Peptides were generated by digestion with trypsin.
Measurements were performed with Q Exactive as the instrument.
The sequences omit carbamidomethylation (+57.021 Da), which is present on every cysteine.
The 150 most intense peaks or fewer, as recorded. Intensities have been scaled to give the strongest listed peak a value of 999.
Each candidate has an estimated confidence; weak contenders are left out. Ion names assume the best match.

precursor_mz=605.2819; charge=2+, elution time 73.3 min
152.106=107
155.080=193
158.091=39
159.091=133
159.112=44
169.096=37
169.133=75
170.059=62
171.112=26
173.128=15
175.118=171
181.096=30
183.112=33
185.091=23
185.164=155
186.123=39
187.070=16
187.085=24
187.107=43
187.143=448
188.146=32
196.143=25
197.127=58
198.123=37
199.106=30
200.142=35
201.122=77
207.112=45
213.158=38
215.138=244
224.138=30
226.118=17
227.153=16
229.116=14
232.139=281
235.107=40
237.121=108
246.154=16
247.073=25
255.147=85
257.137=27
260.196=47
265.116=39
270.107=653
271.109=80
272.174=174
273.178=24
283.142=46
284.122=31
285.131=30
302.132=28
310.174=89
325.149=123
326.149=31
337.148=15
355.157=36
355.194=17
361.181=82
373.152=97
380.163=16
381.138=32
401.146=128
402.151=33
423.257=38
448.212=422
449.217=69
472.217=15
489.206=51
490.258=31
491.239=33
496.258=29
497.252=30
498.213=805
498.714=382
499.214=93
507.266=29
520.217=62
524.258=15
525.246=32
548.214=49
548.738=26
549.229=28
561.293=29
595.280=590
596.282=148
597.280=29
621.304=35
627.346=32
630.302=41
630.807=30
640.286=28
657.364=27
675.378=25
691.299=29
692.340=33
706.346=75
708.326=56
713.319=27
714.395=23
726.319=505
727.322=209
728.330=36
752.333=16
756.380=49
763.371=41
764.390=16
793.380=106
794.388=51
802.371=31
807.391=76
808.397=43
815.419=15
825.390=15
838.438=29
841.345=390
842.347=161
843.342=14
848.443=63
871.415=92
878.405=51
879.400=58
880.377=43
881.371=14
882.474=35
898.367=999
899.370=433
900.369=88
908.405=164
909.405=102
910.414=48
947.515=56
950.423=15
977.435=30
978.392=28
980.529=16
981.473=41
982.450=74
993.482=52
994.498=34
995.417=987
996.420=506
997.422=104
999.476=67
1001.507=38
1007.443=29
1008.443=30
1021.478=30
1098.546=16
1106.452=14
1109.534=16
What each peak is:
  155.080 int(PG)
  158.091 y1-17
  171.112 int(TP-28)
  175.118 y1
  181.096 int(TP-18)
  187.070 int(EG)
  187.143 a2
  188.146 a2 isotope
  197.127 b2-18
  199.106 int(TP)
  207.112 int(FS-28)
  215.138 b2
  232.139 y2
  235.107 int(FS)
  247.073 int(DM)
  270.107 int(PGD)
  271.109 int(PGD) isotope
  361.181 y3
  401.146 int(PGDM)
  402.151 int(PGDM) isotope
  448.212 y4
  449.217 y4 isotope
  489.206 y9-18^2
  498.213 y9^2
  498.714 y9^2 isotope
  499.214 y9^2 2nd isotope
  548.214 int(PGDMF)
  548.738 y10^2
  595.280 y5
  596.282 y5 isotope
  597.280 y5 2nd isotope
  726.319 y6
  727.322 y6 isotope
  728.330 y6 2nd isotope
  841.345 y7
  842.347 y7 isotope
  898.367 y8
  899.370 y8 isotope
  900.369 y8 2nd isotope
  978.392 y9-17
  995.417 y9
  996.420 y9 isotope
  997.422 y9 2nd isotope
Proposed sequence: LTPGDMFSEGR - firm
PTMs: none
Chemical formula: C51H80N14O18S
Theoretical neutral mass: 1208.5496 Da
Share of listed intensity explained: 67%
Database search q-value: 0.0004
Order taken from the database: none